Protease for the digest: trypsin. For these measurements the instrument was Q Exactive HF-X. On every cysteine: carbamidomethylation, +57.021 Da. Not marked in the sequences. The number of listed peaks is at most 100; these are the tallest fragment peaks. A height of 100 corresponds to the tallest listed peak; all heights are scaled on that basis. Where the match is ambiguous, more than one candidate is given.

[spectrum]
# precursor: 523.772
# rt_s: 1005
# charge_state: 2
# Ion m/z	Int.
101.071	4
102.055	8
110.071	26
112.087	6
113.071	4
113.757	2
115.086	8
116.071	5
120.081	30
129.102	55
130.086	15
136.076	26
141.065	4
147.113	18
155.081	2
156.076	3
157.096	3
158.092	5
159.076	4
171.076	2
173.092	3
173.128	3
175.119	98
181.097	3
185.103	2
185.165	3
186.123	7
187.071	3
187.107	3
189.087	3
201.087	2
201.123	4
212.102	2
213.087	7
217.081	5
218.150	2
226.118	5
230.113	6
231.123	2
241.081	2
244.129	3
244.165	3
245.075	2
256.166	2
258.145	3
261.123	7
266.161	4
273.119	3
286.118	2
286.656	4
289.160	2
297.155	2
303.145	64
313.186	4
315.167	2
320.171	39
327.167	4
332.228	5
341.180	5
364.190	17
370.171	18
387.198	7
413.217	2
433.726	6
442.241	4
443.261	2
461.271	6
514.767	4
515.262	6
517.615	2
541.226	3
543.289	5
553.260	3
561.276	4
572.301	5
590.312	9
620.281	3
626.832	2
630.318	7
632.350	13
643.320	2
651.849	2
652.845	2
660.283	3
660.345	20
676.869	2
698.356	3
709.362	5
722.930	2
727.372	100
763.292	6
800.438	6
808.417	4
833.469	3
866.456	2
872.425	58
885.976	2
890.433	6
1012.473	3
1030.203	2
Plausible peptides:
1. YRPSGVPDR	very strong
Elemental formula: C45H71N15O14
Calculated monoisotopic mass: 1045.5305 Da
Bond coverage: 7 of 8
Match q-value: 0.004
Neutral mass: 1045.529 Da
Peak annotations: imm R-NH3 = 112.087 | int. GV-CO = 129.102 | imm Y = 136.076 | int. GV = 157.096 | y1-NH3+ = 158.092 | y1+ = 175.119 | int. PD = 213.087 | int. SGV-H2O = 226.118 | int. SGV = 244.129 | y2-NH3+ = 273.119 | b2-NH3+ = 303.145 | b2+ = 320.171 | int. PSGV = 341.180 | y7++ = 364.190 | y3-NH3+ = 370.171 | y3+ = 387.198 | y8-NH3++ = 433.726 | y8++ = 442.241 | parent-H2O++ = 514.767 | parent-NH3++ = 515.262 | y5+ = 543.289 | int. PSGVPD = 553.260 | b5+ = 561.276 | y6+ = 630.318 | a6+ = 632.350 | b6-NH3+ = 643.320 | b6+ = 660.345 | y7-H2O+ = 709.362 | y7+ = 727.372 | b8+ = 872.425